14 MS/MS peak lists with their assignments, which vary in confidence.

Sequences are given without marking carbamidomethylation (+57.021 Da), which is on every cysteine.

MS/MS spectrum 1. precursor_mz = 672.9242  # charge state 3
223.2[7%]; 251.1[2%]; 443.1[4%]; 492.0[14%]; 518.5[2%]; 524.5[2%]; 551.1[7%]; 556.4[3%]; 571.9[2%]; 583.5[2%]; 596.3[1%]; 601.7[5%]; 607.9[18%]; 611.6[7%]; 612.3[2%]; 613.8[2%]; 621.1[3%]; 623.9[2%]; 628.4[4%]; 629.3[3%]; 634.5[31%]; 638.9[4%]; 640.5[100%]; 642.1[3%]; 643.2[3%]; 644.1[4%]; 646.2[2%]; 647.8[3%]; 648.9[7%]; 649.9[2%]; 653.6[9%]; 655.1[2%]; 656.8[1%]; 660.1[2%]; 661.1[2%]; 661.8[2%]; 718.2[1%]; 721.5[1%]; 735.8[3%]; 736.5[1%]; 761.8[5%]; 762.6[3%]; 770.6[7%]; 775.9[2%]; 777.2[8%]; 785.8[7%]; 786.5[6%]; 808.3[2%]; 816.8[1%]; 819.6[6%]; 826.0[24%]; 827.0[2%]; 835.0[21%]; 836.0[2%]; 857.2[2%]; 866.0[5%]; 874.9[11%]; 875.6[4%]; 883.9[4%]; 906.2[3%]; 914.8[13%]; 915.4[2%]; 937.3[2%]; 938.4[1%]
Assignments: 492.0 is y8 2+, 735.8 is y12 2+, 883.9 is y14 2+ +ES(+79.97), 777.2 is b6, 906.2 is b7 +E, 770.6 is y13-H3PO4 2+, 835.0 is y14-H3PO4 2+, 874.9 is y14-H2O 2+, 808.3 is b7-H3PO4, 937.3 is b8-H3PO4, 640.5 is precursor-H3PO4 3+, 938.4 is b8-H3PO4 iso1
Leading candidate: SYES(+79.97)DDEEPRKS(+79.97)TGTR
Reliability: 0.50
Lower-ranked matches: SYES(+79.97)DDEEPRKSTGT(+79.97)R, probability 0.25; SYES(+79.97)DDEEPRKST(+79.97)GTR, probability 0.20
The peaks do not settle the modification site.
Measured neutral mass: 2015.751 Da

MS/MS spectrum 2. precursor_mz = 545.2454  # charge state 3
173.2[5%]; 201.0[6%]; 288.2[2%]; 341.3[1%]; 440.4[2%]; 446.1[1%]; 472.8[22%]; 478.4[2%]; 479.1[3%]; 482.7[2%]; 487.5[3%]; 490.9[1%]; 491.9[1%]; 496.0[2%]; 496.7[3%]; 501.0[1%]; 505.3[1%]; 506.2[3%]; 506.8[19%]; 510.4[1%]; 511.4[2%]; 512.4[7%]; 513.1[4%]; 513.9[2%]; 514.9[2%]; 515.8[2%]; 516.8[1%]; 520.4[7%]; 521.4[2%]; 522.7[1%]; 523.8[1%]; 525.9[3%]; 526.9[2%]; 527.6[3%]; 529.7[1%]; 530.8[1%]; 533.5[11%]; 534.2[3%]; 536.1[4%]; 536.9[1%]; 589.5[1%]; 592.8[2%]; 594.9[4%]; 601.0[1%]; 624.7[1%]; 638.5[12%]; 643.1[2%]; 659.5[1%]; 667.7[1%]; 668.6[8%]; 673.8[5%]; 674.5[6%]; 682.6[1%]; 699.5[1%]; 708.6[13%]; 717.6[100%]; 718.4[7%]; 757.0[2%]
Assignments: 512.4 is y4, 594.9 is y10 2+, 638.5 is y11 2+ +S, 673.8 is y12 2+ +A, 717.6 is y13 2+ +S, 201.0 is b2 +SL, 668.6 is y13-H3PO4 2+, 708.6 is y13-H2O 2+, 173.2 is a2
Leading candidate: SLSASGSFRNDST(+79.97)PK
Reliability: 0.50
Lower-ranked matches: SLSASGSFRNDS(+79.97)TPK, probability 0.40; SLSASGS(+79.97)FRNDSTPK, probability 0.10
The peaks do not settle the modification site.
Measured neutral mass: 1632.714 Da

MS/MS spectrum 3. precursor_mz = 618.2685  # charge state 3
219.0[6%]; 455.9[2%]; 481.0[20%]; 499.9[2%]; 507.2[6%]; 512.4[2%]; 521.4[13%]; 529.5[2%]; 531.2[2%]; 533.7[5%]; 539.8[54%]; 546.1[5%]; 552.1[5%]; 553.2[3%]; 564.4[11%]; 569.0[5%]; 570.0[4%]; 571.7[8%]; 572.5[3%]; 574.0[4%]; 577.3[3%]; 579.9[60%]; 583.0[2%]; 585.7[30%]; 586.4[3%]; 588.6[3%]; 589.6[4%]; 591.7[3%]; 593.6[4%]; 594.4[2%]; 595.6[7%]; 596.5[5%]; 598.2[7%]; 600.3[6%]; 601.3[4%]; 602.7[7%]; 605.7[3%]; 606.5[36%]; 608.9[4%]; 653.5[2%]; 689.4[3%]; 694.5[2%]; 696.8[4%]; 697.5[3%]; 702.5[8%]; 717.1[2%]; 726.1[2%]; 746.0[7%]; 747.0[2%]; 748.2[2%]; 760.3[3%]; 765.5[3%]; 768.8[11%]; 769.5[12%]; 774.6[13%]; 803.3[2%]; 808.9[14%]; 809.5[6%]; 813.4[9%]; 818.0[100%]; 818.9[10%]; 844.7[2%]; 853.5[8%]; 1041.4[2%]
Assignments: 689.4 is y6, 481.0 is y9 2+ +PSS, 564.4 is y10 2+ +S(+79.97), 702.5 is y12 2+ +YL, 746.0 is y13 2+ +S, 774.6 is y14 2+ +G, 818.0 is y15 2+ +S, 853.5 is y16 2+ +A, 219.0 is b2 +FA, 571.7 is y11-H3PO4 2+, 696.8 is y13-H3PO4 2+, 768.8 is y15-H3PO4 2+, 808.9 is y15-H2O 2+, 533.7 is b11-H3PO4 2+, 585.7 is precursor-H3PO4 3+
Leading candidate: FASGSYLS(+79.97)PSSHGYGQK
Reliability: 0.75
Lower-ranked matches: FASGSYLSPS(+79.97)SHGYGQK, probability 0.15; FASGSYLSPSS(+79.97)HGYGQK, probability 0.10
The peaks do not settle the modification site.
Measured neutral mass: 1851.784 Da

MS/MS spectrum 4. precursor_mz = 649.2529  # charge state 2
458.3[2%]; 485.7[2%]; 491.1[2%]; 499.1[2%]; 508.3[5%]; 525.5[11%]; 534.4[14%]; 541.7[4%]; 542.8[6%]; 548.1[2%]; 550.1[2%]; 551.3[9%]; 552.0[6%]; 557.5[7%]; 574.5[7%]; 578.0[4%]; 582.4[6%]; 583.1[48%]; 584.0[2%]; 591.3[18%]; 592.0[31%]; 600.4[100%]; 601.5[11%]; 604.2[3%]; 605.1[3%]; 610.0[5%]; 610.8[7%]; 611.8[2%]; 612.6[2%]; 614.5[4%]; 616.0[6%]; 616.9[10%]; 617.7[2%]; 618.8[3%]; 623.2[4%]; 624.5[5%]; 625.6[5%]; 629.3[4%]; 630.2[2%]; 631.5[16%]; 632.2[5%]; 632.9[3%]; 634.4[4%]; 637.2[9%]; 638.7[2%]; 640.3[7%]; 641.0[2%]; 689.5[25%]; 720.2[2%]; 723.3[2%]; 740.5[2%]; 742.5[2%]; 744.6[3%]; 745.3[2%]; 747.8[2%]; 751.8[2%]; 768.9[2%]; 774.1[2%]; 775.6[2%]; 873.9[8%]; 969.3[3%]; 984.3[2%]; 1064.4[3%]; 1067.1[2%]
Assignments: 499.1 is y4, 969.3 is y7 +FRS(+79.97), 632.2 is b6, 583.1 is b10 2+, 458.3 is b5-H2O, 534.4 is b10-H3PO4 2+, 600.4 is precursor-H3PO4 2+
Leading candidate: ALGSFRS(+79.97)NAT(+79.97)N
Reliability: 0.70
Lower-ranked matches: ALGS(+79.97)FRSNAT(+79.97)N, probability 0.15; ALGS(+79.97)FRS(+79.97)NATN, probability 0.10
The peaks do not settle the modification site.
Measured neutral mass: 1296.491 Da

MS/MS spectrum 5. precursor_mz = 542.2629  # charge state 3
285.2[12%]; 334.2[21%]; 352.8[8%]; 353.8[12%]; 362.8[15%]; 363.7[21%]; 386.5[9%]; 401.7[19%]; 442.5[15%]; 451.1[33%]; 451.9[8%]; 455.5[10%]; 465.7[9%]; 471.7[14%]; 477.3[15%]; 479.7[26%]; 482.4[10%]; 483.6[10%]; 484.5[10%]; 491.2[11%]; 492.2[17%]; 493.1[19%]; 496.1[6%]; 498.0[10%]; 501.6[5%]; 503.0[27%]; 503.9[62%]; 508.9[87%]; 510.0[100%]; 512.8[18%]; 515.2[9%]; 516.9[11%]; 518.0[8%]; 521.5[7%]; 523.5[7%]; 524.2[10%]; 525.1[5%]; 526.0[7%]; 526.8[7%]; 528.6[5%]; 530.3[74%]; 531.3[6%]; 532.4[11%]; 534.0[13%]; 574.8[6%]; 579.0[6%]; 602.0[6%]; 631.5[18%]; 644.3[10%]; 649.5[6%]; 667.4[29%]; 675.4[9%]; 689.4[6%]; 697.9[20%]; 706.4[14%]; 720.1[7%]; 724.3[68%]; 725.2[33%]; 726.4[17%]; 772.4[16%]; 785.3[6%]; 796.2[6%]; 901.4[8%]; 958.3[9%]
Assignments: 667.4 is y5, 724.3 is y6 +G, 362.8 is y6 2+, 491.2 is y8 2+ +QE, 530.3 is b5, 644.3 is b6 +N, 772.4 is b7 +Q, 901.4 is b8 +E, 451.1 is b8 2+, 958.3 is b9 +G, 479.7 is b9 2+, 528.6 is b10 2+ +P, 675.4 is b12 2+ +T(+79.97)I, 574.8 is y10-H2O 2+, 442.5 is y8-H3PO4 2+ or b8-H2O 2+, 510.0 is precursor-H3PO4 3+, 531.3 is b5 iso1, 725.2 is y6 iso1
Leading candidate: IVVM(+15.99)ANQEGPT(+79.97)ITR
Reliability: 0.50
Lower-ranked matches: IVVM(+15.99)ANQEGPTIT(+79.97)R, probability 0.45
The peaks do not settle the modification site.
Measured neutral mass: 1623.767 Da

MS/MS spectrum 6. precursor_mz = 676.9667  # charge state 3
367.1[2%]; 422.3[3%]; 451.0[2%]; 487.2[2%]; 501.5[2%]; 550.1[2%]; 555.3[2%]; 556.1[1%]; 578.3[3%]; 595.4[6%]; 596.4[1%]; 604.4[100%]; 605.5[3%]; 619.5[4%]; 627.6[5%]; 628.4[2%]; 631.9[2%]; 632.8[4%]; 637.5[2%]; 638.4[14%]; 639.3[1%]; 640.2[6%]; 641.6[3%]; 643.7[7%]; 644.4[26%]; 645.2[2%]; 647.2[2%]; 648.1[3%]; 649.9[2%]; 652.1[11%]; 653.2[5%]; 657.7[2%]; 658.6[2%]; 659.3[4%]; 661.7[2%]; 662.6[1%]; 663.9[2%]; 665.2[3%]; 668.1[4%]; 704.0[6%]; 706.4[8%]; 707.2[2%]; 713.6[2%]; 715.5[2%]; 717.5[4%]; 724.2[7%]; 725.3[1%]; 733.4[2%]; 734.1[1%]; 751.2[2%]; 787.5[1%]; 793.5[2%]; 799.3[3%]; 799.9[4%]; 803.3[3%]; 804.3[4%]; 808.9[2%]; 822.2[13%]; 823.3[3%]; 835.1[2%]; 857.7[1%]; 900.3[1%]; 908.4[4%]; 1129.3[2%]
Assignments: 422.3 is y3 +SCR, 604.4 is y10 2+, 704.0 is y13 2+ +AGA, 808.9 is y15 2+ +PI, 822.2 is b9, 644.4 is precursor-H3PO4 3+, 823.3 is b9 iso1
Leading candidate: SASS(+79.97)PIAGAPPLS(+79.97)PTLSCR
Reliability: 0.50
Lower-ranked matches: SAS(+79.97)SPIAGAPPLS(+79.97)PTLSCR, probability 0.25; S(+79.97)ASSPIAGAPPLS(+79.97)PTLSCR, probability 0.20
The peaks do not settle the modification site.
Measured neutral mass: 2027.878 Da

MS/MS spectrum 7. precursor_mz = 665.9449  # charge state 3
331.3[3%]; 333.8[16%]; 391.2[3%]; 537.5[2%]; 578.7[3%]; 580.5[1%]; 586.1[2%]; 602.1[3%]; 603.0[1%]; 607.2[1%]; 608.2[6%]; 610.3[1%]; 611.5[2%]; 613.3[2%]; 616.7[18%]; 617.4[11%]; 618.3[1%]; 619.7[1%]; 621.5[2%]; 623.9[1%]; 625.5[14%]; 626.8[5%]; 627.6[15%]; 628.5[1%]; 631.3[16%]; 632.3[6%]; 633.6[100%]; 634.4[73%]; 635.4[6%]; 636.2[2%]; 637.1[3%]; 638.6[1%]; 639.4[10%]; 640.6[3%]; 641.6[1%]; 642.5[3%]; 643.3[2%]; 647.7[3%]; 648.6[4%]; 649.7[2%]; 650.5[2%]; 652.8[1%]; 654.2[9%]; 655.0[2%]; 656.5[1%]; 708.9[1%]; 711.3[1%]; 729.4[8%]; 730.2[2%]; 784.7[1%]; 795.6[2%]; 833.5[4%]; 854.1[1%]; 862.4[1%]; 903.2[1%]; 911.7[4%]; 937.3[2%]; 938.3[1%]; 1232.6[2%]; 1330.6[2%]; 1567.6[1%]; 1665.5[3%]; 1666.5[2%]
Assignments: 331.3 is y2 +RR, 333.8 is y5 2+ +GYD, 637.1 is y16 3+, 729.4 is b7, 1330.6 is b12, 1665.5 is b15 +GYD, 833.5 is b15 2+, 625.5 is y10-H2O 2+, 631.3 is b7-H3PO4, 1232.6 is b12-H3PO4, 616.7 is b12-H3PO4 2+, 1567.6 is b15-H3PO4, 633.6 is precursor-H3PO4 3+, 632.3 is b7-H3PO4 iso1, 730.2 is b7 iso1, 1666.5 is b15 iso1
Leading candidate: SSSGSRS(+79.97)PPYEDGYDRR
Reliability: 0.60
Lower-ranked matches: SSS(+79.97)GSRSPPYEDGYDRR, probability 0.10; SS(+79.97)SGSRSPPYEDGYDRR, probability 0.10; S(+79.97)SSGSRSPPYEDGYDRR, probability 0.10
The peaks do not settle the modification site.
Measured neutral mass: 1994.813 Da

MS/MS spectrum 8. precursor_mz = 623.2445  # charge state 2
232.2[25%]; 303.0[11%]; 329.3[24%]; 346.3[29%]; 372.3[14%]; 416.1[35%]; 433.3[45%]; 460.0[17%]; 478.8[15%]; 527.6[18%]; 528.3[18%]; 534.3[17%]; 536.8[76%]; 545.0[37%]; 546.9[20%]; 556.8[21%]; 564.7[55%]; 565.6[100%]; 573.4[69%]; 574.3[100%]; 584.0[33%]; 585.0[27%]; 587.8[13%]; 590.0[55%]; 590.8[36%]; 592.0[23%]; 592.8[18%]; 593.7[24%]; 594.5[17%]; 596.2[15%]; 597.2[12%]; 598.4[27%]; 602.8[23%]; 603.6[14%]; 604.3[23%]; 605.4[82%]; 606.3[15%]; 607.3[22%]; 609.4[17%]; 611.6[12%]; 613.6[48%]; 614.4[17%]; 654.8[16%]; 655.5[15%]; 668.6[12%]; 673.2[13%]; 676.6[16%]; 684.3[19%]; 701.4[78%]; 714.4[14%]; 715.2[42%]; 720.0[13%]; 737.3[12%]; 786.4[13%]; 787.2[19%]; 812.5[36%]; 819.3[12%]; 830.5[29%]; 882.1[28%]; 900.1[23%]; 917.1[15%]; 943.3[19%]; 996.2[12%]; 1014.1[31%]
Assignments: 232.2 is y2 +GR, 346.3 is y3 +N, 433.3 is y4 +S, 534.3 is y5 +T, 701.4 is y6 +S(+79.97), 830.5 is y7 +E, 943.3 is y8 +L, 536.8 is y9 2+ +E, 303.0 is b2 +(+42.01)-ME, 329.3 is y3-NH3, 416.1 is b3 or y7 2+, 684.3 is y6-NH3 or a5, 574.3 is precursor-H3PO4 2+
Leading candidate: (+42.01)-MELES(+79.97)TSNGR
Reliability: 0.90
Lower-ranked matches: (+42.01)-MELEST(+79.97)SNGR, probability 0.05
The peaks do not settle the modification site.
Backbone bonds with an ion: 8 of 9; Measured neutral mass: 1244.474 Da; Order not shown by the fragments: G9-R10

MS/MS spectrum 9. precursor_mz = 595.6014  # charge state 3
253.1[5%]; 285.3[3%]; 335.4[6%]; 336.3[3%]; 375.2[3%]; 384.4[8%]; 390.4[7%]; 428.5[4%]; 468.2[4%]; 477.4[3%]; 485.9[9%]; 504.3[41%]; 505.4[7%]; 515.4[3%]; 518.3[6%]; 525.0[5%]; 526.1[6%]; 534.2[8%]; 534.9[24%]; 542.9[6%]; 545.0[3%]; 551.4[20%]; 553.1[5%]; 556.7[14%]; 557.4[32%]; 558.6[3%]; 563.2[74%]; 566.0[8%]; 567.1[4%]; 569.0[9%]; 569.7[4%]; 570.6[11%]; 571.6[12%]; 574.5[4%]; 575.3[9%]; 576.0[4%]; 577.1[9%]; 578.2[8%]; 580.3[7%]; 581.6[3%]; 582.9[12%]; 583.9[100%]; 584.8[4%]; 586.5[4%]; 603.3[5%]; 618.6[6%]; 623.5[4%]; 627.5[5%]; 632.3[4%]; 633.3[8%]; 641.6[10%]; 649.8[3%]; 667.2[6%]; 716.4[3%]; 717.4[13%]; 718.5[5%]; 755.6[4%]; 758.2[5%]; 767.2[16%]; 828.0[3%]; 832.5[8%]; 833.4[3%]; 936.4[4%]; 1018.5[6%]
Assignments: 504.3 is y4, 603.3 is y5 +V, 717.4 is y6 +N, 832.5 is y7 +D, 1018.5 is y9 +GE, 285.3 is b2 +RK, 767.2 is b6, 384.4 is b6 2+, 477.4 is b8 2+ +GE, 534.9 is b9 2+ +D, 641.6 is b11 2+ +NV, 335.4 is b6-H3PO4 2+, 428.5 is b8-H3PO4 2+, 485.9 is b9-H3PO4 2+, 542.9 is b10-H3PO4 2+, 582.9 is b10-H2O 2+, 563.2 is precursor-H3PO4 3+, 505.4 is y4 iso1, 718.5 is y6 iso1, 833.4 is y7 iso1
Leading candidate: RKS(+79.97)LSDGEDNVNNTR
Reliability: 0.70
Lower-ranked matches: RKSLS(+79.97)DGEDNVNNTR, probability 0.25
The peaks do not settle the modification site.
Measured neutral mass: 1783.782 Da

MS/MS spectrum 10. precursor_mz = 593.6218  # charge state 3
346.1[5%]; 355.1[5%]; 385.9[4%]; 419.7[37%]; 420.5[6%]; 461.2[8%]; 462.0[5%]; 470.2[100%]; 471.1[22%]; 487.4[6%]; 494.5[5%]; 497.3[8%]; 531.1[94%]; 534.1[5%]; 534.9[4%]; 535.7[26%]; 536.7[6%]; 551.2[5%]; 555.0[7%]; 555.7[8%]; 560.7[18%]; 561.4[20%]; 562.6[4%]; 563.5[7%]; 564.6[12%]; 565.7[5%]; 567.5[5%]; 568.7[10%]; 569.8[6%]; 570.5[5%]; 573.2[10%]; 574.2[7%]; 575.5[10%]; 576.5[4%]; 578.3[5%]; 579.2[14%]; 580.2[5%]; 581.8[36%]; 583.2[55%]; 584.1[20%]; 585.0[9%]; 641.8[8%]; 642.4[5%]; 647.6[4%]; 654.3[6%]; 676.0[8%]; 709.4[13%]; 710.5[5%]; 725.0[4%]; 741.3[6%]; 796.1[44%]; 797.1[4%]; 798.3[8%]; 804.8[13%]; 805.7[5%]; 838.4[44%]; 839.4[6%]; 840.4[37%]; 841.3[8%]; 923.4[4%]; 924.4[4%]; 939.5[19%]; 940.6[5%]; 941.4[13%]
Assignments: 654.3 is y5, 741.3 is y6 +S, 838.4 is y7 +P, 419.7 is y7 2+, 939.5 is y8 +T, 470.2 is y8 2+, 535.7 is y9 2+ +M, 641.8 is y11 2+ +VL, 804.8 is y14 2+ +PTQ, 497.3 is b5, 709.4 is b7 +VL, 941.4 is b9 +MT, 578.3 is b6-H2O, 840.4 is y15 2+ or b8, 561.4 is precursor-H3PO4 3+, 839.4 is y7 iso1, 940.6 is y8 iso1
Leading candidate: VAPTQVLMTPSS(+79.97)PQSR
Reliability: 0.80
Lower-ranked matches: VAPTQVLMTPS(+79.97)SPQSR, probability 0.15
The peaks do not settle the modification site.
Measured neutral mass: 1777.844 Da

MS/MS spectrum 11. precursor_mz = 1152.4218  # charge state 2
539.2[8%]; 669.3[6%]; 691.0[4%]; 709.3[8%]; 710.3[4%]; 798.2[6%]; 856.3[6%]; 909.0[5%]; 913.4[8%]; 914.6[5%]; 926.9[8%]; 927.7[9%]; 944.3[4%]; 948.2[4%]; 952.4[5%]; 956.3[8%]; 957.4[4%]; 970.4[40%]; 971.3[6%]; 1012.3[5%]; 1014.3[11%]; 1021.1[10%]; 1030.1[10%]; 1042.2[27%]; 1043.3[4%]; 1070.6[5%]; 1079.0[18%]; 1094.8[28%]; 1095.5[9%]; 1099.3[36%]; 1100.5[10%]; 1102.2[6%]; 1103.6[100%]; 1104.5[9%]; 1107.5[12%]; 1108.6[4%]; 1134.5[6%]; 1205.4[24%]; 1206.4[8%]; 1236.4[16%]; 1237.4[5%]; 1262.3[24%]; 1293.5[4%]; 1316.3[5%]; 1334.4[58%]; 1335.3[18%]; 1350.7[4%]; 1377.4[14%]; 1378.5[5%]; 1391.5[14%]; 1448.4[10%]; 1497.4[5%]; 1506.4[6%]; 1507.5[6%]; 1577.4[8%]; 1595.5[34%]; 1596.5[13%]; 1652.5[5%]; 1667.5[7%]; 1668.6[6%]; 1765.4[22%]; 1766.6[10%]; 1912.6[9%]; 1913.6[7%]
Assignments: 539.2 is y4, 709.3 is y6 +GL, 856.3 is y7 +F, 913.4 is y8 +G, 970.4 is y9 +G, 1099.3 is y10 +E, 1262.3 is y11 +Y, 1377.4 is y12 +D, 1506.4 is y13 +E, 669.3 is b5, 798.2 is b6 +E, 926.9 is b7 +E, 1042.2 is b8 +D, 1205.4 is b9 +Y, 1334.4 is b10 +E, 1391.5 is b11 +G, 1448.4 is b12 +G, 1595.5 is b13 +F, 1652.5 is b14 +G, 1765.4 is b15 +L, 1912.6 is b16 +F, 1079.0 is b18 2+ +DE, 952.4 is y9-H2O, 909.0 is b7-H2O, 944.3 is b8-H3PO4, 1107.5 is b9-H3PO4, 1236.4 is b10-H3PO4, 1316.3 is b10-H2O, 1293.5 is b11-H3PO4, 1497.4 is b13-H3PO4, 1577.4 is b13-H2O, 1667.5 is b15-H3PO4, 1030.1 is b18-H3PO4 2+, 1014.3 is a8 or b17 2+, 1103.6 is precursor-H3PO4 2+, 710.3 is y6 iso1, 914.6 is y8 iso1, 971.3 is y9 iso1, 1043.3 is b8 iso1, 1100.5 is y10 iso1, 1108.6 is b9-H3PO4 iso1, 1206.4 is b9 iso1, 1237.4 is b10-H3PO4 iso1, 1335.3 is b10 iso1, 1378.5 is y12 iso1, 1507.5 is y13 iso1, 1596.5 is b13 iso1, 1668.6 is b15-H3PO4 iso1, 1766.6 is b15 iso1, 1913.6 is b16 iso1
Leading candidate: KEES(+79.97)DEEDYEGGFGLFDEE
Reliability: 0.99
Backbone bonds with an ion: 13 of 18; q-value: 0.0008; Measured neutral mass: 2302.829 Da; Order not shown by the fragments: K1-D5, D17-E18

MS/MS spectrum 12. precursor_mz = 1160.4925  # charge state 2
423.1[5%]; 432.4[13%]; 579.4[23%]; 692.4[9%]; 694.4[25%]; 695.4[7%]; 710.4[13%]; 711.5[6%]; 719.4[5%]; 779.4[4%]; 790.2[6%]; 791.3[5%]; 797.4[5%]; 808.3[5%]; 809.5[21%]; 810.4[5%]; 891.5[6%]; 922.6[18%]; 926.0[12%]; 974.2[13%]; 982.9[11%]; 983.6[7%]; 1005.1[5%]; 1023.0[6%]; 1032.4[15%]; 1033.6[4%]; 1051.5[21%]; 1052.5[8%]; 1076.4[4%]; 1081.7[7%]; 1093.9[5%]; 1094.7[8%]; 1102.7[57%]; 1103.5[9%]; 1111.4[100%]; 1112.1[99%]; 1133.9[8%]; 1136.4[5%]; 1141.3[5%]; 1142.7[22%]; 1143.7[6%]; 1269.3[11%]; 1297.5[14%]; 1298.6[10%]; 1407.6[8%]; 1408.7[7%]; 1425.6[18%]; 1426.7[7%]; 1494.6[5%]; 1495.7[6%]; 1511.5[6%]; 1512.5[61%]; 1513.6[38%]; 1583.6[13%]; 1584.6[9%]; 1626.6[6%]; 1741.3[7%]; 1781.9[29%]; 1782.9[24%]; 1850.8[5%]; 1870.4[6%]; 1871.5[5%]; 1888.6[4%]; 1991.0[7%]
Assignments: 432.4 is y4, 579.4 is y5 +F, 694.4 is y6 +D, 809.5 is y7 +D, 922.6 is y8 +L, 1051.5 is y9 +E, 1297.5 is y11 +MD, 1425.6 is y12 +Q, 1512.5 is y13 +S, 1583.6 is y14 +A, 1781.9 is y16 +PT, 891.5 is y16 2+, 1081.7 is y19 2+ +VNS(+79.97), 808.3 is b8, 1269.3 is b12, 1511.5 is b14 +EL, 1626.6 is b15 +D, 1888.6 is b17 +DF, 1407.6 is y12-H2O, 1495.7 is y13-NH3, 1850.8 is y17-H3PO4, 926.0 is y17-H3PO4 2+, 982.9 is y18-H3PO4 2+, 1023.0 is y18-H2O 2+, 719.4 is b7-H2O, 710.4 is b8-H3PO4, 790.2 is b8-H2O, 797.4 is b9-H3PO4, 1136.4 is b11-H2O, 1991.0 is b19-H3PO4, 1111.4 is precursor-H3PO4 2+, 695.4 is y6 iso1, 711.5 is b8-H3PO4 iso1, 810.4 is y7 iso1, 1052.5 is y9 iso1, 1298.6 is y11 iso1, 1426.7 is y12 iso1, 1513.6 is y13 iso1, 1584.6 is y14 iso1, 1782.9 is y16 iso1
Leading candidate: ASVNS(+79.97)PTASQMDELDDFSIGR
Reliability: 0.99
Backbone bonds with an ion: 12 of 20; Measured neutral mass: 2318.970 Da; Order not shown by the fragments: A1-S2, V3-S5, P6-T7, M11-D12, S18-R21

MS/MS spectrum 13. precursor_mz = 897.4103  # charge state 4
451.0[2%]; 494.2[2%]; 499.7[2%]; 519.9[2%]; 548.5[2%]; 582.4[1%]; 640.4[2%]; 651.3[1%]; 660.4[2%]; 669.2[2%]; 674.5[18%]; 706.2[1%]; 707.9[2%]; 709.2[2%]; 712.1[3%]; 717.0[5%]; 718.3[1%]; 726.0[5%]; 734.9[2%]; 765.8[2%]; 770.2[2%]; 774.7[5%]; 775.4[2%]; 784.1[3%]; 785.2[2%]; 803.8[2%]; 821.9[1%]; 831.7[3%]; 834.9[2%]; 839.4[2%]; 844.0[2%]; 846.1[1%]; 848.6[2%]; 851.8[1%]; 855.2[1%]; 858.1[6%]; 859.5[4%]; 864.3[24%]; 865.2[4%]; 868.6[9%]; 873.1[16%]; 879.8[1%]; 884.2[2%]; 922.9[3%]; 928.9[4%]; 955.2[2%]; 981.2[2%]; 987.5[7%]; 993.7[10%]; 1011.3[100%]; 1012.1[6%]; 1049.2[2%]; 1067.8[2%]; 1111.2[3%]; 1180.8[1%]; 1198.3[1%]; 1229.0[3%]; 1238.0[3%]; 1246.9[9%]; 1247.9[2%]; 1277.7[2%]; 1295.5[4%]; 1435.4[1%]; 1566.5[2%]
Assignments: 1011.3 is y16 2+, 674.5 is y16 3+, 1067.8 is y17 2+ +L, 1111.2 is y18 2+ +S, 1246.9 is y21 2+ +PSS, 864.3 is y22 3+ +P, 993.7 is y26 3+, 873.1 is precursor-H3PO4 4+
Leading candidate: S(+79.97)TSSS(+79.97)PPPPPPSSSLPQQEQEQDQQQLPLRR
Reliability: 0.25
Lower-ranked matches: STSS(+79.97)S(+79.97)PPPPPPSSSLPQQEQEQDQQQLPLRR, probability 0.15; STS(+79.97)SS(+79.97)PPPPPPSSSLPQQEQEQDQQQLPLRR, probability 0.15; ST(+79.97)SSS(+79.97)PPPPPPSSSLPQQEQEQDQQQLPLRR, probability 0.05
The peaks do not settle the modification site.
Measured neutral mass: 3585.612 Da

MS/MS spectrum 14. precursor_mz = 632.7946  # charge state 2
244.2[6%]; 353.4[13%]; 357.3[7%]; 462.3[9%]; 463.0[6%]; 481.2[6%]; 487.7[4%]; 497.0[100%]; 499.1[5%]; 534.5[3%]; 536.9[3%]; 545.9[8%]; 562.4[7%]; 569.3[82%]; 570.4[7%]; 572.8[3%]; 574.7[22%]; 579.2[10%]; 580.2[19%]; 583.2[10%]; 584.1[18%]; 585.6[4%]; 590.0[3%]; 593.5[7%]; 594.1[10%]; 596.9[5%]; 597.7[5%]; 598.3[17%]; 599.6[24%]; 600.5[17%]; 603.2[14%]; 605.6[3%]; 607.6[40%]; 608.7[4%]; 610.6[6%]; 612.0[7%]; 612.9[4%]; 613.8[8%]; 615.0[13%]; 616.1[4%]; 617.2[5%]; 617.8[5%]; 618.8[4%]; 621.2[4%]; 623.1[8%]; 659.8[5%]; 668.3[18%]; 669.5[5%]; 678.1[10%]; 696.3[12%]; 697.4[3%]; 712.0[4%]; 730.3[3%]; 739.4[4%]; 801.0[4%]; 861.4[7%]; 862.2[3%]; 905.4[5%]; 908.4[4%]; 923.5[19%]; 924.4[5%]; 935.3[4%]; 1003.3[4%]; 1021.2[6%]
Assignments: 357.3 is y3 +LPK, 569.3 is y5 +PD, 668.3 is y6 +V, 739.4 is y7 +A, 462.3 is y9 2+ +PS, 696.3 is b7, 908.4 is b9 +PD, 905.4 is y9-H2O, 497.0 is y10-H3PO4 2+, 499.1 is b6-H3PO4, 579.2 is b6-H2O, 598.3 is b7-H3PO4, 678.1 is b7-H2O, 580.2 is y11-H2O 2+ or b6-NH3, 923.5 is y9 or b10-H3PO4, 584.1 is precursor-H3PO4 2+, 570.4 is y5 iso1, 669.5 is y6 iso1, 697.4 is b7 iso1
Leading candidate: SSS(+79.97)PSAVPDLPK
Reliability: 0.95
Backbone bonds with an ion: 5 of 11; Measured neutral mass: 1263.575 Da; Order not shown by the fragments: S1-S3, P4-S5, P8-D9, L10-K12

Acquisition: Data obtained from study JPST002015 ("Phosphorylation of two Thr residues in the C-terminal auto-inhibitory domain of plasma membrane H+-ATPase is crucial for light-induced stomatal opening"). The sample was sourced from Arabidopsis thaliana. Digest: trypsin. The mass spectrometer was LTQ Orbitrap. Expect fragment mass errors of up to 0.5 m/z.